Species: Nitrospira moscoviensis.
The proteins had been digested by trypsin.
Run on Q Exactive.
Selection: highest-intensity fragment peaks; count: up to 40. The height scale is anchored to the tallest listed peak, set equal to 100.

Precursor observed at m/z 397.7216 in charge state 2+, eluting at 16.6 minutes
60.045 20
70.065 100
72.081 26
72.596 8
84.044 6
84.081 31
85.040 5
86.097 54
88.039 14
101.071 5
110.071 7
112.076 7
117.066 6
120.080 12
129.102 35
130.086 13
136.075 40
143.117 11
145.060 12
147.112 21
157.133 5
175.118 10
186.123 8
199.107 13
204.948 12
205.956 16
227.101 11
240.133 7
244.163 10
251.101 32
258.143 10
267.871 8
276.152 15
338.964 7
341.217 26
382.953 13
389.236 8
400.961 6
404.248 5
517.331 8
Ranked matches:
  PELNPPK (95%)
Modified residues: none
Monoisotopic mass: 793.4334 Da
Cleavages seen: 4 of 6
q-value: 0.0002
Taxon: Nitrospira moscoviensis
Observed mass: 793.429 Da
Matched peaks: 70.065 (imm. P); 86.097 (imm. L/I); 129.102 (y1-H2O); 84.081 (imm. K-NH3); 341.217 (y3); 147.112 (y1); 199.107 (a2); 130.086 (y1-NH3); 227.101 (b2); 244.163 (y2); 84.044 (imm. E-H2O)